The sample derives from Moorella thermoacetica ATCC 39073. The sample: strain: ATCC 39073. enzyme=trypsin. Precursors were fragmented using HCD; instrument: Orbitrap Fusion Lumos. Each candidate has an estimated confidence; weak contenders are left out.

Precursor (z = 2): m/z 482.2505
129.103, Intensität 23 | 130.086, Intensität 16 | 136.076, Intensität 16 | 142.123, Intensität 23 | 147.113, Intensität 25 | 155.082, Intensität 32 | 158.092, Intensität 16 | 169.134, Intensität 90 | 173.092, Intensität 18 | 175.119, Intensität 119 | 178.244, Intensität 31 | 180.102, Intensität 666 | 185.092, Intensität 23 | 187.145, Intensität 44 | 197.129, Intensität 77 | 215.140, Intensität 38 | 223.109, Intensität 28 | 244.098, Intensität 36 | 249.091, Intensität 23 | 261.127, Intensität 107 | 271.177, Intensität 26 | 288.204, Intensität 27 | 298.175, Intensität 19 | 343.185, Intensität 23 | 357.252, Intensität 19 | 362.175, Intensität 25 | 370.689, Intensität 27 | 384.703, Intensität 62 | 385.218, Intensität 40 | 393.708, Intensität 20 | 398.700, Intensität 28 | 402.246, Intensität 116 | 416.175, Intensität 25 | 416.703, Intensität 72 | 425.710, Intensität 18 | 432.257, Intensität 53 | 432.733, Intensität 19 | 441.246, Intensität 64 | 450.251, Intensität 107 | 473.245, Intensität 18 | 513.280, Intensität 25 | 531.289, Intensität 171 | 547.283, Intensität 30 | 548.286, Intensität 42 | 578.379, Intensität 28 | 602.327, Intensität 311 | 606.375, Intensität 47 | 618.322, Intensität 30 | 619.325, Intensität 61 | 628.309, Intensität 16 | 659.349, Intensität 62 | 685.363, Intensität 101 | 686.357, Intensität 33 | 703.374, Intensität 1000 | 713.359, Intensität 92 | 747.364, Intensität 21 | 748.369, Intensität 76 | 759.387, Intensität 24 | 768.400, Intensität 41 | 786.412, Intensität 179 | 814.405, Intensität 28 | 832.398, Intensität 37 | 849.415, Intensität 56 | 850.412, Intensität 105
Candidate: LM(+15.99)TAENIR [0.99]
Precursor error: +1.0 ppm; Cleavages seen: 7 of 7; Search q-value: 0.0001; Measured neutral mass: 962.486 Da; Residues the ladder does not order: none
Assignments: 155.08: internal TA-H2O, 158.09: y1-NH3, 173.09: internal TA, 175.12: y1, 197.13: b2-CH4SO, 249.09: internal M(+15.99)T, 261.13: b2, 271.18: y2-NH3, 288.20: y2, 298.18: b3-CH4SO, 343.19: y6-H2O++, 362.18: b3, 385.22: y3-NH3, 393.71: y7-CH4SO++, 402.25: y3, 416.18: internal TAEN, 416.70: y7-H2O++, 425.71: y7++, 450.25: parent-CH4SO++, 473.25: parent-H2O++, 513.28: y4-H2O, 531.29: y4, 602.33: y5, 685.36: y6-H2O, 703.37: y6, 786.41: y7-CH4SO, 832.40: y7-H2O, 850.41: y7